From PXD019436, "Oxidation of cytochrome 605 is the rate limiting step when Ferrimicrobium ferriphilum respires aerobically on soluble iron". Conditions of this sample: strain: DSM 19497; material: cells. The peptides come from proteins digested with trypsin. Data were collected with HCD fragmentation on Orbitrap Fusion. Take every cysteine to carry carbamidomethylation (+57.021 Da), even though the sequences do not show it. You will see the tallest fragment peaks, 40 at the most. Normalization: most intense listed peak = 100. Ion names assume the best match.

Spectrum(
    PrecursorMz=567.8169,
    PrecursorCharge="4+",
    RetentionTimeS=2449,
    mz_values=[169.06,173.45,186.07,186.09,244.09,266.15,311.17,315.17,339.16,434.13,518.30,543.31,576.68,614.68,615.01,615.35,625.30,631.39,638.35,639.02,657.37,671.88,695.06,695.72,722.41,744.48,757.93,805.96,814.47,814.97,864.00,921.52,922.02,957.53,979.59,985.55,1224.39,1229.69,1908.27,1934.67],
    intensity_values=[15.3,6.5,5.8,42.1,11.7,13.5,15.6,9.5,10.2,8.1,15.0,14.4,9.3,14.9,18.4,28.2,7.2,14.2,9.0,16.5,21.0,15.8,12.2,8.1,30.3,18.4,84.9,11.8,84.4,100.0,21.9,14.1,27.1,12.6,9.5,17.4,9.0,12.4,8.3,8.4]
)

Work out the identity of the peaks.
814.97: y14++ isotope
757.93: y13++
814.47: y14++
186.09: b2
722.41: y12++
615.35: y10++
922.02: y16++ isotope
864.00: y15++
657.37: y18+++
615.01: y16+++ isotope
744.48: y6
985.55: y18++
671.88: y11++
169.06: b2-NH3
518.30: y4
614.68: y16+++
543.31: y14+++
631.39: y5
921.52: y16++
1229.69: y10
695.06: y19+++
805.96: y14-NH3++
244.09: int. GAD
339.16: b4-NH3
638.35: y17+++

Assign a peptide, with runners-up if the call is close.
ANLGADVLATLHNSFLLTNKR, firm